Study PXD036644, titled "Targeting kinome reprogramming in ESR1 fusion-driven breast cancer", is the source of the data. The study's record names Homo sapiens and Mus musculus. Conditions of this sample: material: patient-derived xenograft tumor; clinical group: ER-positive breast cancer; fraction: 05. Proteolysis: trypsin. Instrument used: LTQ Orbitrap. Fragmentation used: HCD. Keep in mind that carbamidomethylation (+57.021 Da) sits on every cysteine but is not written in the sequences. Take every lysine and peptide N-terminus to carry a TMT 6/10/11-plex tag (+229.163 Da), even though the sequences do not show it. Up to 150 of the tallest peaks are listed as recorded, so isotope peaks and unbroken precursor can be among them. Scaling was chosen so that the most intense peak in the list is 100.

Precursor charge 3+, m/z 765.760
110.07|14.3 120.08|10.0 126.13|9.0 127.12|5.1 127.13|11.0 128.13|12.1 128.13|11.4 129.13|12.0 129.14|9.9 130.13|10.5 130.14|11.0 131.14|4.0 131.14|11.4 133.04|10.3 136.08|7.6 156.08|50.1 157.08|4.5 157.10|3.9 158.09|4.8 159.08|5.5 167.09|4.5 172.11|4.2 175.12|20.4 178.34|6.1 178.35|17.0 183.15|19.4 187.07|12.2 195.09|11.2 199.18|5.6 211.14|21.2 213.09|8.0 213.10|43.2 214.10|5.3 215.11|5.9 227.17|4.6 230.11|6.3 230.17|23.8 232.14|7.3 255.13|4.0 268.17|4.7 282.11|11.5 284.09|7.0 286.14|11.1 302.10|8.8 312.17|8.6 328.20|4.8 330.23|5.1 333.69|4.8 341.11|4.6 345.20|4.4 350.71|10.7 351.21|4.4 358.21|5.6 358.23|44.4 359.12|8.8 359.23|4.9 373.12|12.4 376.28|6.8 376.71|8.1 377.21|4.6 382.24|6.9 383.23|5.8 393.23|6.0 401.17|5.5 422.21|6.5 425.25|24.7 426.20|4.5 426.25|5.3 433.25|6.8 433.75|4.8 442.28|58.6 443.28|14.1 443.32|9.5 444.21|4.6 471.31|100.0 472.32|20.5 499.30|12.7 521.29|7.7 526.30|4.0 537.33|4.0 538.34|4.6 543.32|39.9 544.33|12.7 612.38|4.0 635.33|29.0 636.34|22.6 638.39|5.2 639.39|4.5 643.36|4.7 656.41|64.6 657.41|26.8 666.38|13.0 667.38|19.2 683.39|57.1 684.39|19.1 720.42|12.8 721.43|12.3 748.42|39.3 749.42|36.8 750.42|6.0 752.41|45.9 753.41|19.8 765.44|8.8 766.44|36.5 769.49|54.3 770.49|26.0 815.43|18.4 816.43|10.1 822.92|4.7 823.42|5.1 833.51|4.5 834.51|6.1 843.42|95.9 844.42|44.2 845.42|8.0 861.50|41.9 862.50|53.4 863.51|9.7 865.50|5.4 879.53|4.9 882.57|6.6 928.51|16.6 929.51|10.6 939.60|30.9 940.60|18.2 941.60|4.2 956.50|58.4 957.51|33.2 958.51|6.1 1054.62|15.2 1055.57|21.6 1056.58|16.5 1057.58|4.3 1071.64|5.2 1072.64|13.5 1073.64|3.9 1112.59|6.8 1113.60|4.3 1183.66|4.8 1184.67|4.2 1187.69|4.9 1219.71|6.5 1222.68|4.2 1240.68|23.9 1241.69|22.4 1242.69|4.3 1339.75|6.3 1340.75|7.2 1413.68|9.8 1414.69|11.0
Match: QLPDCIVGEDGLILTPLGR
Conf.: 99%
Not ruled out: none
PTMs: only the fixed ones
Calculated mass: 2294.2507 Da
Bond coverage: 16 of 18
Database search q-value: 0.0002
Protein match: Sphingomyelin phosphodiesterase 4 (SMPD4, Q9NXE4)
Residues: 694-712
Protein's organism: Homo sapiens
Order taken from the database: P3-D4, P16-L17
Identified fragments:
175.12: y1
232.14: y2
442.28: y4
543.32: y5
656.41: y6
769.49: y7
882.57: y8
939.60: y9
1054.62: y10
1183.66: y11
1240.68: y12
1339.75: y13
358.23: b1
471.31: b2
683.39: b4
843.42: b5
956.50: b6
1055.57: b7
1112.59: b8
1413.68: b11
158.09: y1-NH3
215.11: y2-NH3
328.20: y3-NH3
425.25: y4-NH3
526.30: y5-NH3
638.39: y6-H2O
1222.68: y12-H2O
330.23: a1
443.32: a2
815.43: a5
928.51: a6
157.10: internal VG
159.08: internal GE-CO
183.15: internal LP-CO
187.07: internal GE
199.18: internal LI-CO
211.14: internal LP
213.09: internal PD
227.17: internal LI
268.17: internal PLG
284.09: internal GED-H2O
286.14: internal VGE
302.10: internal GED
359.12: internal GEDG
373.12: internal PDC
401.17: internal VGED
133.04: immonium C(cam)
230.17: tag ion
126.13: reporter ion
127.12: reporter ion
127.13: reporter ion
128.13: reporter ion
128.13: reporter ion
129.13: reporter ion
129.14: reporter ion
130.13: reporter ion
130.14: reporter ion
131.14: reporter ion
131.14: reporter ion
359.23: b1 iso1
426.25: y4-NH3 iso1
443.28: y4 iso1
472.32: b2 iso1
544.33: y5 iso1
657.41: y6 iso1
684.39: b4 iso1
770.49: y7 iso1
816.43: a5 iso1
844.42: b5 iso1
845.42: b5 iso2
929.51: a6 iso1
940.60: y9 iso1
941.60: y9 iso2
957.51: b6 iso1
958.51: b6 iso2
1056.58: b7 iso1
1057.58: b7 iso2
1113.60: b8 iso1
1184.67: y11 iso1
1241.69: y12 iso1
1242.69: y12 iso2
1340.75: y13 iso1
1414.69: b11 iso1